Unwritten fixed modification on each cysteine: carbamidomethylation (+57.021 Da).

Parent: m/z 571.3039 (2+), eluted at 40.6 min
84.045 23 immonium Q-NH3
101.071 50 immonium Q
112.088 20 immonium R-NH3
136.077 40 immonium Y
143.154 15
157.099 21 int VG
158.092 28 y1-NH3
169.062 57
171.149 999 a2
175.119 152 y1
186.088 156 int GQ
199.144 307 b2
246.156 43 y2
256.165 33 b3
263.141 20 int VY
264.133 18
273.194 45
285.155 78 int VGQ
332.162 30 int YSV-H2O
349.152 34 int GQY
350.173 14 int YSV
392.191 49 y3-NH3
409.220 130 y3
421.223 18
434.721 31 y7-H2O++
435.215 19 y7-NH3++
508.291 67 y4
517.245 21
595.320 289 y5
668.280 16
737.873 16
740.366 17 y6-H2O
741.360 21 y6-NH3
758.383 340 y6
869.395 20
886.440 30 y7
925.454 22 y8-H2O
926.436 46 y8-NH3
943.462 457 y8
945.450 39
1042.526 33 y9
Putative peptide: VVGQYSVYAR
Confidence: high, 99%
Mods: none
Elemental formula: C52H80N14O15
Monoisotopic mass: 1140.5928 Da
Error: +0.4 ppm
Intensity explained: 93%
Backbone bonds with an ion: 9 of 9
From protein: P-type Ca(2+) transporter (SP_1551, A0A0H2UQU8)
Position in protein: 609-618
Species: Streptococcus pneumoniae
Observed mass: 1140.593 Da
Order not shown by the fragments: none

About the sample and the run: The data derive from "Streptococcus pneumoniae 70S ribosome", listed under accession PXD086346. The biological source of the sample is Streptococcus pneumoniae TIGR4. Sample details: strain: TIGR4; material: purified 70S ribosome; genotype: wild type; extract: in-gel trypsin digest, three gel slices. The peptides come from proteins digested with trypsin. Data were collected on Q Exactive HF.